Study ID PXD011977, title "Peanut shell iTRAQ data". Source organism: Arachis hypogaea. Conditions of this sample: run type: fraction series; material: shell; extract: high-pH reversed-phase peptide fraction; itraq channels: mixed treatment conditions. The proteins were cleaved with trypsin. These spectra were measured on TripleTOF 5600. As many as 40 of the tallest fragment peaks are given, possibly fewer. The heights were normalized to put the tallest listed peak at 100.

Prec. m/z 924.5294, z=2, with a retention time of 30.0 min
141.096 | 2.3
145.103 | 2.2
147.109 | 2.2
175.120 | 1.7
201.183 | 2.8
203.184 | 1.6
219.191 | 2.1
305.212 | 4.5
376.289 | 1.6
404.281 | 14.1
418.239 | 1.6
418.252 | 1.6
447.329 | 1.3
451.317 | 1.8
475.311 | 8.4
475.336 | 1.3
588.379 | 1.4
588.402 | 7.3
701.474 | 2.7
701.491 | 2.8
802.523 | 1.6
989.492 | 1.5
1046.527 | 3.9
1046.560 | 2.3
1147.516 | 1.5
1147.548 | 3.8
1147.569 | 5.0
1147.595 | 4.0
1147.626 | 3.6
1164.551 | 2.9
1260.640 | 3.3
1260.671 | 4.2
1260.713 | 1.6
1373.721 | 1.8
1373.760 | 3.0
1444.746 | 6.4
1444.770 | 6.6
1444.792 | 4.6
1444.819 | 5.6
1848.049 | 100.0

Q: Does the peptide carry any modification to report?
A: Yes (an iTRAQ 8-plex tag on the N-terminus).

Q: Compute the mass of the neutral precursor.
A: (m/z − 1.00728) × 2 = 1847.044 Da.

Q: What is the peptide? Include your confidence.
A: (+304.21)-VALITGGASGIGEATAR 0.99

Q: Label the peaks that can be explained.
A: y1 175.120; y4 418.239; y11 989.492; y12 1046.527; y13 1147.569; y14 1260.640; y15 1373.721; y16 1444.770; b1 404.281; b2 475.311; b3 588.402; b4 701.491; b5 802.523; a1 376.289; a2 447.329; precursor 1848.049; cleaved tag 305.212

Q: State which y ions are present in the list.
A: y1, y4, y11, y12, y13, y14, y15 and y16.

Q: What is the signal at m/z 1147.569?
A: mz=1147.569; ion=y13; description=the last 13 residues (TGGASGIGEATAR), charge 1+

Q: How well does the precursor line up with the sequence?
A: Taking 924.5282 as the calculated m/z, the error equals +1.3 ppm.